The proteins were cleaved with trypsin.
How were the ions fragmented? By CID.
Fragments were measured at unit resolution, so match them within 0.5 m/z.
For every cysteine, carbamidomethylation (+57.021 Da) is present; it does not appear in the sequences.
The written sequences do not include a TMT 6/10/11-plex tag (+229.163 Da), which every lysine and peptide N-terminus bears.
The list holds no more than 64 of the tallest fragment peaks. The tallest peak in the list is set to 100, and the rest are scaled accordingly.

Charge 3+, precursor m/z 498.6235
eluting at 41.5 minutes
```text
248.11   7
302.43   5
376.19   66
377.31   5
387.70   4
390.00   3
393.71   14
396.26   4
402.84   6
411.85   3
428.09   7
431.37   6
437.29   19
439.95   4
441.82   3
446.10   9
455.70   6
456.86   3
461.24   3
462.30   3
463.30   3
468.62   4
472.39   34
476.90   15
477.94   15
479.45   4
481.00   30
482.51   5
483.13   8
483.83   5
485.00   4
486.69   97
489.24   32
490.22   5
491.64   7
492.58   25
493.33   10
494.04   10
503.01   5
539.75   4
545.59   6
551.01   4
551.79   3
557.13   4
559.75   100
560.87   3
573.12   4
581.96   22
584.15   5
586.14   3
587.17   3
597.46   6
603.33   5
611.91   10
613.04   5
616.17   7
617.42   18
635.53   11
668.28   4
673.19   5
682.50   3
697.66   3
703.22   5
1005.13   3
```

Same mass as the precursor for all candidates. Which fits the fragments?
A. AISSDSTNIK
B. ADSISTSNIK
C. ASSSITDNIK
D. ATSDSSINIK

Choice B, ADSISTSNIK. Totals of matched b and y ions: 8 for A, 12 for B, 6 for C and 8 for D.

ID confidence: 99%
Peak assignments:
559.75: b9^2
376.19: y1
489.24: y2
492.58: p-H2O^3
437.29: b7-H2O^2
393.71: b6-H2O^2
494.04: b8-H2O^2
446.10: b7^2
616.17: b4
597.46: y9^2
490.22: y2 isotope
377.31: y1 isotope
703.22: b5
603.33: y3
396.26: y5^2
539.75: y8^2